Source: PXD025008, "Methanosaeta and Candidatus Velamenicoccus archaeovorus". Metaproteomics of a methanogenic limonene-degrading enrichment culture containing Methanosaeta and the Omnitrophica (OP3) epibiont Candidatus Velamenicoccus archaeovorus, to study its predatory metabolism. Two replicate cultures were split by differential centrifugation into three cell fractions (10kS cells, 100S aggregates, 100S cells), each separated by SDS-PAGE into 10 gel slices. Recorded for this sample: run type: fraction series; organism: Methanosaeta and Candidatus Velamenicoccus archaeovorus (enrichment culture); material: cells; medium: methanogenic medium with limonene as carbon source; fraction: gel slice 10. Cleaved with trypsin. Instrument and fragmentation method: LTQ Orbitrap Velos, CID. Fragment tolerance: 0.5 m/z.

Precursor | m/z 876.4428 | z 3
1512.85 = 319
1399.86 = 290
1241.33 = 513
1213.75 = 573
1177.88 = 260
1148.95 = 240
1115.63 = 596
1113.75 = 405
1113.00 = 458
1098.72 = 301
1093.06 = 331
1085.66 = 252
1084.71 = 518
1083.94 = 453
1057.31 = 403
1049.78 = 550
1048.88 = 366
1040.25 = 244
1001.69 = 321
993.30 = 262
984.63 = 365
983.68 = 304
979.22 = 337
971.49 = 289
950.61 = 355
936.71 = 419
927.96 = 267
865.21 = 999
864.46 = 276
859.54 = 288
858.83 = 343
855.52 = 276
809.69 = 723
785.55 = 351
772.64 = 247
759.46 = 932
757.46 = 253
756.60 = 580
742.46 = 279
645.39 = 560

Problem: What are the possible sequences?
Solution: ALMQAQLNTLEGEINELNNQQQK
Reliability: firm

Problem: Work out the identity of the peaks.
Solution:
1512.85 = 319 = b14
1399.86 = 290 = b13
1241.33 = 513 = b22++
1213.75 = 573 = b11
1177.88 = 260 = n/a
1148.95 = 240 = n/a
1115.63 = 596 = y9
1113.75 = 405 = n/a
1113.00 = 458 = b20++
1098.72 = 301 = n/a
1093.06 = 331 = n/a
1085.66 = 252 = b10 iso1
1084.71 = 518 = b10
1083.94 = 453 = n/a
1057.31 = 403 = y18++
1049.78 = 550 = n/a
1048.88 = 366 = n/a
1040.25 = 244 = b19-H2O++
1001.69 = 321 = y8
993.30 = 262 = y17++
984.63 = 365 = n/a
983.68 = 304 = n/a
979.22 = 337 = n/a
971.49 = 289 = b9
950.61 = 355 = n/a
936.71 = 419 = y16++
927.96 = 267 = n/a
865.21 = 999 = n/a
864.46 = 276 = n/a
859.54 = 288 = n/a
858.83 = 343 = n/a
855.52 = 276 = y7-NH3
809.69 = 723 = n/a
785.55 = 351 = n/a
772.64 = 247 = y13++
759.46 = 932 = y6
757.46 = 253 = n/a
756.60 = 580 = n/a
742.46 = 279 = y6-NH3
645.39 = 560 = y5